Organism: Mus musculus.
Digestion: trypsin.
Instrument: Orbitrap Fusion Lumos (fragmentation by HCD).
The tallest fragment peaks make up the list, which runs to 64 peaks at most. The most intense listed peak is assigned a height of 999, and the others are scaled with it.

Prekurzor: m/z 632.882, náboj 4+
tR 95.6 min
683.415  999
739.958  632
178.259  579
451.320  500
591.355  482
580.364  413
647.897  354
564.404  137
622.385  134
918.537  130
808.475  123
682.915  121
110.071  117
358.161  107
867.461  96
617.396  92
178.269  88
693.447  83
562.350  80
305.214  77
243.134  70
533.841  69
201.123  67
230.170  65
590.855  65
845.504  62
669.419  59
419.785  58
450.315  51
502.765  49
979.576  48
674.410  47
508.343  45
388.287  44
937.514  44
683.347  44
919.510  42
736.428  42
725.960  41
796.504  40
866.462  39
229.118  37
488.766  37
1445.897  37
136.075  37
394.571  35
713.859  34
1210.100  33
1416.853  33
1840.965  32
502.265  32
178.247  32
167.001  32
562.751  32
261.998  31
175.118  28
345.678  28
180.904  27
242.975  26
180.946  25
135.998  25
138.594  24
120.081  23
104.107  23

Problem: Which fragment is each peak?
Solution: 451.320 (y1+ +K(+304.21)), 580.364 (y2+ +E), 693.447 (y3+ +L), 808.475 (y4+ +D), 937.514 (y5+ +E), 674.410 (y9++), 419.785 (b2++ +(+304.21)-TK(+304.21)), 533.841 (b4++ +LD), 591.355 (b5++ +D), 647.897 (b6++ +L), 683.415 (b7++ +A), 739.958 (b8++ +L), 796.504 (b9++ +L), 918.537 (b11++ +ED), 562.350 (y2-H2O+), 919.510 (y5-H2O+), 201.123 (int LD-CO), 229.118 (int LD), 243.134 (int LE), 358.161 (int LED), 305.214 (intact tag)

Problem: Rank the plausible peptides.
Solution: (+304.21)-TK(+304.21)LDDLALLEDLEK(+304.21), probability 99%

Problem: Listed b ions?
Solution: b2, b4, b5, b6, b7, b8, b9 and b11.

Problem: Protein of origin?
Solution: Serine/threonine-protein kinase PRP4 homolog (Prp4k, Q61136), residues 99 to 112 (not unique: other genes encoding it, 1).

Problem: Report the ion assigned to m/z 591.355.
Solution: m/z 591.355 = b5++; the first 5 residues (TKLDD), charge 2+.

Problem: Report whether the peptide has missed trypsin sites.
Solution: 1: after K2.